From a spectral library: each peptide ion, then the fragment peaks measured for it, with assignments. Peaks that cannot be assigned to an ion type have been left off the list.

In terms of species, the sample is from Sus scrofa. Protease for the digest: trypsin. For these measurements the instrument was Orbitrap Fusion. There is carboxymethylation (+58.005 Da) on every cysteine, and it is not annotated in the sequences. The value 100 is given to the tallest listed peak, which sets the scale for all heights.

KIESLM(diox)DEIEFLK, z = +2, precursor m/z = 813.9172
147.114 29 y1
242.188 17 b2
260.199 24 y2
277.122 7 EF internal
353.222 12 b3-H2O
371.233 12 b3
407.270 32 y3
408.112 7 M(diox)DE internal
441.239 15 b4-NH3
536.315 24 y4
649.402 13 y5
778.442 13 y6
804.924 11 prec-H2O++
805.418 20 prec-NH3++
849.414 14 b7
893.471 16 y7
978.459 26 b8
1056.507 29 y8
1091.540 27 b9
1169.589 19 y9
1220.588 47 b10
1256.626 57 y10
1367.657 52 b11
1385.667 100 y11
1480.743 14 b12
1498.753 32 y12
Match confidence: 90%